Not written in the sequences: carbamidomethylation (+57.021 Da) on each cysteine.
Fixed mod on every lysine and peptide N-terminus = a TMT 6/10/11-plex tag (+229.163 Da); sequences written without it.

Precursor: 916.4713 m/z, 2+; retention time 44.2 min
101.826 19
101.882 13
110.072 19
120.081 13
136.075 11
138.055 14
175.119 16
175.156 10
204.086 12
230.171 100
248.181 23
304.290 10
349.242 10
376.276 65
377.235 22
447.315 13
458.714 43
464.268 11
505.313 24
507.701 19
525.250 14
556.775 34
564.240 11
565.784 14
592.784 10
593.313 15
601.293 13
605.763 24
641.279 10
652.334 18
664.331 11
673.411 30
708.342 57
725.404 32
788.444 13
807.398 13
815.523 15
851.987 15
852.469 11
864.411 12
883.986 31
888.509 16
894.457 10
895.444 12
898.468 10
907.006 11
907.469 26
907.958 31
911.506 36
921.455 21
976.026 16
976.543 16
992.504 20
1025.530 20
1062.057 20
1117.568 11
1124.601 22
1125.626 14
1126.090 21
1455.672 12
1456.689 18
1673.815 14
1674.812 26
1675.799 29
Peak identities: 376.276 (y1 +K), 505.313 (y2 +E), 725.404 (y4 +GY), 1025.530 (y6 +NW), 1124.601 (y7 +V), 1455.672 (y10 +SED), 377.235 (b1 +F), 464.268 (b2 +S), 593.313 (b3 +E), 708.342 (b4 +D), 807.398 (b5 +V), 921.455 (b6 +N), 894.457 (y5-NH3), 349.242 (a1), 907.469 (precursor-H2O^2), 907.958 (precursor-NH3^2), 120.081 (F immonium), 136.075 (Y immonium), 230.171 (cleaved tag)
Sequence: FSEDVNWGYEK (very high)
Monoisotopic mass: 1830.9194 Da
Precursor error: +4.7 ppm
Protein: Secretogranin-1 (Chgb, O35314)
Protein positions: 573-583
Taxon: Rattus norvegicus
Measured neutral mass: 1830.928 Da

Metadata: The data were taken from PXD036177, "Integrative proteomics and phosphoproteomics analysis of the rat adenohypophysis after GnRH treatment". Sample species: Rattus norvegicus. Sample details: material: adenohypophysis; multiplexed conditions: negative control and GnRH (gonadorelin) treated. The protease here was trypsin. Instrument = Q Exactive HF; fragmentation = HCD.